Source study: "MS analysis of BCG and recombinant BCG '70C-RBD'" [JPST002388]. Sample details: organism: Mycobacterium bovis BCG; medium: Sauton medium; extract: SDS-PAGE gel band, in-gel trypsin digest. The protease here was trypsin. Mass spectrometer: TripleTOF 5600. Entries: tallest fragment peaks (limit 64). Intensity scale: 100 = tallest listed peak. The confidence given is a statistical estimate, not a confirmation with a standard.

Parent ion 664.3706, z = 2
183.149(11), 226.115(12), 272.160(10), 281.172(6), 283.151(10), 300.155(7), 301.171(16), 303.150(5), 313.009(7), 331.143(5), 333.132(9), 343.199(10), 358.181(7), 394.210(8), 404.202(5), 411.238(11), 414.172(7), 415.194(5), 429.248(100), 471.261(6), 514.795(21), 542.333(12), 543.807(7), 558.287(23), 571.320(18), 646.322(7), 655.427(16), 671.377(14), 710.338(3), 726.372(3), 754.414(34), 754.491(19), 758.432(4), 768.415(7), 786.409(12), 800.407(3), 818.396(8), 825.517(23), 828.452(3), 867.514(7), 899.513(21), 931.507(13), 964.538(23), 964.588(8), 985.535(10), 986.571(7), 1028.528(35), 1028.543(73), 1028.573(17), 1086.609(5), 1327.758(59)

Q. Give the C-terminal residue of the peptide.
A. K, that is, lysine.

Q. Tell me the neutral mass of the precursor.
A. Applying (m/z − 1.00728) × 2 yields 1326.727 Da.

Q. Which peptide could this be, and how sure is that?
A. AGITC[+57.0215]AVLIPQGK
Assignment confidence: confident
Close rivals: none in contention

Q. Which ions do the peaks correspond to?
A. y4 = 429.25, y8 = 825.52, b9 = 899.51, y7 = 754.49, y6 = 655.43, y5 = 542.33, b8 = 786.41, y4-H2O = 411.24, b4 = 343.20, y9 = 985.54, int. GIT = 272.16, b8-H2O = 768.42, y10^2 = 543.81, int. C[+57.0215]AV = 331.14, y10 = 1086.61, a8 = 758.43

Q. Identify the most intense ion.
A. That's y4 at m/z 429.248, in other words the last 4 residues (PQGK), charge 1+.

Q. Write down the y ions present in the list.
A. y4, y5, y6, y7, y8, y9 and y10.